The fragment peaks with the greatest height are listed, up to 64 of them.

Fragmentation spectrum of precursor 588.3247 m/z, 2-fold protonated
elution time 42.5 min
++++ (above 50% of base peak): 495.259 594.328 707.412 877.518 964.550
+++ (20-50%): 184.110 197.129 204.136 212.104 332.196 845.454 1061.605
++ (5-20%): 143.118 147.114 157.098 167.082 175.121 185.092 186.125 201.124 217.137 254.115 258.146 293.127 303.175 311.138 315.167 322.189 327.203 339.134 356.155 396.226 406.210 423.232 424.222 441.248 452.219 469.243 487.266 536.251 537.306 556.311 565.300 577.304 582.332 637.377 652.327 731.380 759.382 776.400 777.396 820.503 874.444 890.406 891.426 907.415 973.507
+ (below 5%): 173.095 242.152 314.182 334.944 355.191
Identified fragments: {"147.114": "y1", "204.136": "y2", "332.196": "y3", "495.259": "y4", "594.328": "y5", "707.412": "y6", "820.503": "y7", "877.518": "y8", "964.550": "y9", "1061.605": "y10", "212.104": "b2", "356.155": "b4", "469.243": "b5", "582.332": "b6", "186.125": "y2-18", "314.182": "y3-18", "315.167": "y3-17", "577.304": "y5-17", "184.110": "a2", "441.248": "a5", "157.098": "int. PS-28", "167.082": "int. PS-18", "185.092": "int. PS", "258.146": "int. SGL"}
Sequence: [+57.0215]-GPSGLLVYQGK
Est. probability: 80%

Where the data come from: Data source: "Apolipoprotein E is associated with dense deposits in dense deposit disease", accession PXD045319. In terms of species, the sample is from Homo sapiens. Peptides were produced with trypsin as the protease.